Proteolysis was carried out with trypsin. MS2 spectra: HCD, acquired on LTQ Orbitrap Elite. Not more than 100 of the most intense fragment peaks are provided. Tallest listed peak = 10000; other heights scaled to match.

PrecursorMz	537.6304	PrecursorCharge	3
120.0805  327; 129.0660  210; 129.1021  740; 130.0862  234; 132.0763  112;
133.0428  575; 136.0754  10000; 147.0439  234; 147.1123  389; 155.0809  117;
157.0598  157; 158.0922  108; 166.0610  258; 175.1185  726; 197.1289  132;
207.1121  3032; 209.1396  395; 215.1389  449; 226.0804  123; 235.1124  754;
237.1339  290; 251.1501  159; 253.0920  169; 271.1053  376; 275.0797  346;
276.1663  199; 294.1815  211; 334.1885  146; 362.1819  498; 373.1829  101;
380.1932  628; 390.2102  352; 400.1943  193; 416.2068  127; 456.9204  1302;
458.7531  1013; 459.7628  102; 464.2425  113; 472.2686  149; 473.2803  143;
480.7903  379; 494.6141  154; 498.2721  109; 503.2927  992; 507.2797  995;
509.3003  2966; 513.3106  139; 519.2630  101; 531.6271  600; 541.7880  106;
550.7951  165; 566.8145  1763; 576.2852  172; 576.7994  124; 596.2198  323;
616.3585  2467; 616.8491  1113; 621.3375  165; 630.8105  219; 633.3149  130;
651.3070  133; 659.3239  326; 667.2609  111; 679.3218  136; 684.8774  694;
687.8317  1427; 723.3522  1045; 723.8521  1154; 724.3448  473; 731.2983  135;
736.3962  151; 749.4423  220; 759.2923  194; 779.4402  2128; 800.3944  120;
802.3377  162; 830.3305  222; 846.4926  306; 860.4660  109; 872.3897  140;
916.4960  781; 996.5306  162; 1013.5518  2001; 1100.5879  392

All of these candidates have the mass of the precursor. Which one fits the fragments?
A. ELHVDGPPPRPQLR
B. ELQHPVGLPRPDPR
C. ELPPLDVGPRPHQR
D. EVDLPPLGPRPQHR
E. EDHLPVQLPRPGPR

Selected: A, ELHVDGPPPRPQLR. In terms of matched b and y ions, the counts are 8 for A, 2 for B, 2 for C, 1 for D and 1 for E.

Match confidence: very high
Peak annotations:
175.1185  y1
513.3106  y4
480.7903  y8++
509.3003  y9++
566.8145  y10++
684.8774  y12++
456.9204  y12+++
494.6141  y13+++
380.1932  b3
651.3070  b6
158.0922  y1-NH3
749.4423  y6-NH3
846.4926  y7-NH3
362.1819  b3-H2O
215.1389  a2
531.6271  p-H2O+++